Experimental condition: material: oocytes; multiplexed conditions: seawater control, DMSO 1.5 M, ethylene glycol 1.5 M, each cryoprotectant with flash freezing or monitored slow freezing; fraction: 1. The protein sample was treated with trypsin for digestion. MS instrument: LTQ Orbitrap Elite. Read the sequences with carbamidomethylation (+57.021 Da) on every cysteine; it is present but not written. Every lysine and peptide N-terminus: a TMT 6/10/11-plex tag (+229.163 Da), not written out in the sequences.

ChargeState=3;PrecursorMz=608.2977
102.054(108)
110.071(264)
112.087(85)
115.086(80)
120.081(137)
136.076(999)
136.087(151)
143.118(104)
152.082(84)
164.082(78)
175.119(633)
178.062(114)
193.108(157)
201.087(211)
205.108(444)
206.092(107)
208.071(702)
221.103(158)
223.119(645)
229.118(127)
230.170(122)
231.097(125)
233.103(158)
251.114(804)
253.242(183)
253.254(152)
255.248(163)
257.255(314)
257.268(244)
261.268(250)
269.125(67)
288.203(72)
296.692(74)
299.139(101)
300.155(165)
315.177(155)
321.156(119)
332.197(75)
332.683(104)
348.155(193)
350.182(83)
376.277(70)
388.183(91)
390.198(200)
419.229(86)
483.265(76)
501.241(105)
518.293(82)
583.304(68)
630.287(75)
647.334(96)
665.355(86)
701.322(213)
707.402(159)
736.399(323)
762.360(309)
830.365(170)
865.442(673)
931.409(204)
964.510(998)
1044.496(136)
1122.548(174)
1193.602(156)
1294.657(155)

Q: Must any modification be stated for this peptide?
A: The answer is no.

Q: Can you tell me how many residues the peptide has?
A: The peptide is 12 residues long.

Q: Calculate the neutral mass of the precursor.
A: The neutral mass is 1821.871 Da, from (m/z − 1.00728) × 3.

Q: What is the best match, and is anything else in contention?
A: YRDDITEAEYYR [99%]

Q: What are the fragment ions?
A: Y immonium at 136.076, y1 at 175.119, b4-NH3 at 762.360, y5 at 701.322, y7 at 931.409, b4++ at 390.198, b7 at 1122.548, y6 at 830.365, b8 at 1193.602, y8 at 1044.496, cleaved tag at 230.170, y2-NH3 at 321.156, E immonium at 102.054, y3 at 501.241, b3++ at 332.683, b3-NH3 at 647.334, R-NH3 immonium at 112.087, y4 at 630.287

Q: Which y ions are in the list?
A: y1, y3, y4, y5, y6, y7 and y8.

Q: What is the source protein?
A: Vesicular, overexpressed in cancer, prosurvival protein 1 (MGAL_10B035189, A0A8B6CCI6), residues 117 to 128.

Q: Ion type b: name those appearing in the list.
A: b3, b4, b7 and b8.